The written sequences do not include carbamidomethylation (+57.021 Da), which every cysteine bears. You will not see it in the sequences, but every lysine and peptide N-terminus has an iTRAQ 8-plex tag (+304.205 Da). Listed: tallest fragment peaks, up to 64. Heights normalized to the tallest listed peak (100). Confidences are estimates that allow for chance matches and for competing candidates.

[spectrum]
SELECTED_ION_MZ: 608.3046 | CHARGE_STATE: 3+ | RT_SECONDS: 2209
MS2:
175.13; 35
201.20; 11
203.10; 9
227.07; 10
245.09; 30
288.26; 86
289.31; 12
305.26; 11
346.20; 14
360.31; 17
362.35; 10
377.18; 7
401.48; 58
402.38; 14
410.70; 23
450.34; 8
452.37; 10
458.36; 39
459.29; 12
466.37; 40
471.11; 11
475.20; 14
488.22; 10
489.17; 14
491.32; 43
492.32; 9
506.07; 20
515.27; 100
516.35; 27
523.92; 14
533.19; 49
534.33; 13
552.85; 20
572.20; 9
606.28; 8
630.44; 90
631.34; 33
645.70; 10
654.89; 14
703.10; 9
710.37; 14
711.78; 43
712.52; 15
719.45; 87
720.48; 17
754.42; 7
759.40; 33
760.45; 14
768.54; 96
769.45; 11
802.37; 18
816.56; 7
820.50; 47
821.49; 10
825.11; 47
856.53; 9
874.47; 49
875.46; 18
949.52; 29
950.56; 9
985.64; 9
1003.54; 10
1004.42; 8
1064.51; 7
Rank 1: GEDLTEDEDGGIIR (prob. 0.99)
Modified residues: only the fixed ones
Theoretical neutral mass: 1821.8899 Da
Mass error: +1.1 ppm
Intensity explained: 75%
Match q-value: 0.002
Protein match: Peptidyl-prolyl cis-trans isomerase FKBP4 (Fkbp4, Q9QVC8)
Residues: 139-152
Fragment ions:
y1	175.13
y3^2+	201.20
y2	288.26
b1	362.35
y3	401.48
y3 isotope	402.38
y4	458.36
y4 isotope	459.29
b2	491.32
b2 isotope	492.32
y5	515.27
y5 isotope	516.35
b7-18^2+	523.92
b7^2+	533.19
y10^2+	552.85
b3	606.28
y6	630.44
y6 isotope	631.34
b9^2+	654.89
b11^2+	711.78
b4	719.45
b4 isotope	720.48
y7	759.40
y7 isotope	760.45
b12^2+	768.54
b5	820.50
b5 isotope	821.49
b13^2+	825.11
y8	874.47
y8 isotope	875.46
b6	949.52
b6 isotope	950.56
y9	1003.54
y9 isotope	1004.42
b7	1064.51

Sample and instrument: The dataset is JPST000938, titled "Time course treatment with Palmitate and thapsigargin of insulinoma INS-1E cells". Sampled organism(s): Rattus rattus. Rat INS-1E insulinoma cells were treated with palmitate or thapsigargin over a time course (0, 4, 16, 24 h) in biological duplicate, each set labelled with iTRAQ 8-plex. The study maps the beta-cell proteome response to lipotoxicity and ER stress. Experimental condition: material: INS-1E insulinoma cells; strain: INS-1E. Proteins were proteolysed with trypsin. Fragmentation was carried out by CID, with LTQ Orbitrap Velos as the instrument. Fragment m/z values are accurate only to about 0.5.